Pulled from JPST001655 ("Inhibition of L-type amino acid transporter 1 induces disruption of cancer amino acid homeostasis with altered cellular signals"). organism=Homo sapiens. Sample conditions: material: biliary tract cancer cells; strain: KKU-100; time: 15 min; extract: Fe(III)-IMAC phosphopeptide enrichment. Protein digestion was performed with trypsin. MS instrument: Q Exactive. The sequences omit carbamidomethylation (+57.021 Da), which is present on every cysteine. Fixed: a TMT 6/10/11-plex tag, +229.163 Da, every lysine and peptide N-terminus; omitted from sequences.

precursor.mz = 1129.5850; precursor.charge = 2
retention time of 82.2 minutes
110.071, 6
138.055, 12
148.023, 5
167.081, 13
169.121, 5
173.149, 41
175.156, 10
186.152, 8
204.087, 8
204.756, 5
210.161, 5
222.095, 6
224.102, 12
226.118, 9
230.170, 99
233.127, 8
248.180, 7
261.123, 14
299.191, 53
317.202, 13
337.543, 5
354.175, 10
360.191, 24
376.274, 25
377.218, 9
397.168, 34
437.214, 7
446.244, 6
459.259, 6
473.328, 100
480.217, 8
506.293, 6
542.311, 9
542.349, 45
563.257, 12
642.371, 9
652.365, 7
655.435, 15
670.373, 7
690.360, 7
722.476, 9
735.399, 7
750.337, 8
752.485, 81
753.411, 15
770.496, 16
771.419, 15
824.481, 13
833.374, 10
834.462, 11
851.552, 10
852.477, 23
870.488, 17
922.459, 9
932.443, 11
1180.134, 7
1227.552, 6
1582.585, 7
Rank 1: SPQQTVPY(ph)VVPLS(ph)PK, 0.65; else S(ph)PQQTVPYVVPLS(ph)PK, 0.30
From protein: Sex comb on midleg-like protein 2 (SCML2, Q9UQR0); Position in protein: 499-513; Species: Homo sapiens
Peak assignments (top candidate): 226.118 = int. PQ | 230.170 = tag ion | 317.202 = b_1 | 354.175 = int. PQQ | 376.274 = y_1 | 473.328 = y_2 | 542.311 = b_3 | 542.349 = y_3-H3PO4 | 652.365 = b_4-H2O | 655.435 = y_4-H3PO4 | 670.373 = b_4 | 735.399 = y_4-H2O | 752.485 = y_5-H3PO4 | 753.411 = y_4 | 771.419 = b_5 | 851.552 = y_6-H3PO4 | 852.477 = b_6-H2O | 870.488 = b_6